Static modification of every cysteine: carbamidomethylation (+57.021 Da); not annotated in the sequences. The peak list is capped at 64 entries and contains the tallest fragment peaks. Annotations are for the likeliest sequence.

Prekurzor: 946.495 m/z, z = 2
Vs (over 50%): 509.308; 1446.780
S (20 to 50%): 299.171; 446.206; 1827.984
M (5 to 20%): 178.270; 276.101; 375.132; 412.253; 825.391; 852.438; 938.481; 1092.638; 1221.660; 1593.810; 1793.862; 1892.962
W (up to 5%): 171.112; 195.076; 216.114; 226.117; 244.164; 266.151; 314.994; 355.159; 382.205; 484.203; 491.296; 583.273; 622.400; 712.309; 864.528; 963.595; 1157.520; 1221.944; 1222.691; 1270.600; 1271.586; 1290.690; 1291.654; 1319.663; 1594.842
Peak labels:
b2 171.112
int(PQ) 226.117
y2 244.164
int(PPA) 266.151
int(QM[+15.9949]) 276.101
b3 299.171
int(PQE) 355.159
y4 412.253
b4 446.206
int(PQEE) 484.203
y5 509.308
int(PQEEV) 583.273
y6 622.400
y15-H2O^2 852.438
y8 864.528
y9 963.595
y10 1092.638
b10 1157.520
y11 1221.660
b11 1270.600
y13 1446.780
y14 1593.810
Candidate: VAQM[+15.9949]PQEEVELLPPAPK
Conf.: very strong
Modifications: oxidation on M4
Chemical formula: C84H138N20O27S
Calculated mass: 1890.9761 Da
Bonds covered: 12 of 16
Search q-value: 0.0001
Protein: Bromodomain-containing protein 3 (Brd3, Q8K2F0)

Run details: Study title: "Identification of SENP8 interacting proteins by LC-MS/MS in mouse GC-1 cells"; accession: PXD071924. The sample derives from Mus musculus. Recorded for this sample: strain: GC-1 spermatogonial cell line; material: cell lysate; genotype: Flag-SENP8 overexpression; extract: anti-Flag immunoprecipitation, in-gel digest. Proteins were subjected to digestion with trypsin. The instrument used was Orbitrap Fusion Lumos. Fragment m/z values are singly charged equivalents where a charge could be assigned, and as recorded otherwise.